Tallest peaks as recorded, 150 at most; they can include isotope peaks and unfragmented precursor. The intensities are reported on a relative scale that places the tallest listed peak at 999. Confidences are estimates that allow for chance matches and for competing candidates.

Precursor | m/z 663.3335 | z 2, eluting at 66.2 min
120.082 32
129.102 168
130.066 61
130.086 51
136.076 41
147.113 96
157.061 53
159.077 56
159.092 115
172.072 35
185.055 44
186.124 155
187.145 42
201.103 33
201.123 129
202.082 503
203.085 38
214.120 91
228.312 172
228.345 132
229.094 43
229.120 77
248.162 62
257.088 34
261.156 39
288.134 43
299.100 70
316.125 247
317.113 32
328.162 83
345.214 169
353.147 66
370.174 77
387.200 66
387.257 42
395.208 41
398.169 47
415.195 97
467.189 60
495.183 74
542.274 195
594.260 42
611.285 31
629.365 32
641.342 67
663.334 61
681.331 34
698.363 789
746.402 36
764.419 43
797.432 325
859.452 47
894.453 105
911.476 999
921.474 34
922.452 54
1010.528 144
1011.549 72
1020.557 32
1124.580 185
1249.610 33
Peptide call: SNNVNVGVGYRF
Chance of being right: 0.99
PTMs: none
Formula: C58H88N18O18
Intensity explained: 64%
Bond coverage: 7 of 11
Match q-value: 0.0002
Protein match: Opacity protein and related surface antigens (NCTC10529_00437, A0AAX2J1R3)
Location: 174-185
Observed mass: 1324.652 Da
Order taken from the database: S1-N2, G9-F12
What each peak is: 120.08 imm(F), 136.08 imm(Y), 185.06 b2-NH3, 186.12 NV-CO internal, 202.08 b2, 203.09 b2 iso1, 214.12 NV internal, 229.09 NN internal, 288.13 a3, 299.10 b3-NH3, 316.13 b3, 328.16 NNV internal, 387.20 a4, 398.17 b4-NH3, 415.20 b4, 542.27 y4, 611.29 b6-NH3, 641.34 y5, 663.33 p^2, 681.33 y6-NH3, 698.36 y6, 797.43 y7, 894.45 y8-NH3, 911.48 y8, 1124.58 y10

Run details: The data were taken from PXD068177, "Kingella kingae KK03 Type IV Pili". The sample derives from Kingella kingae PYKK081. Proteins were proteolysed with trypsin. Mass spectrometer used: Orbitrap Exploris 480.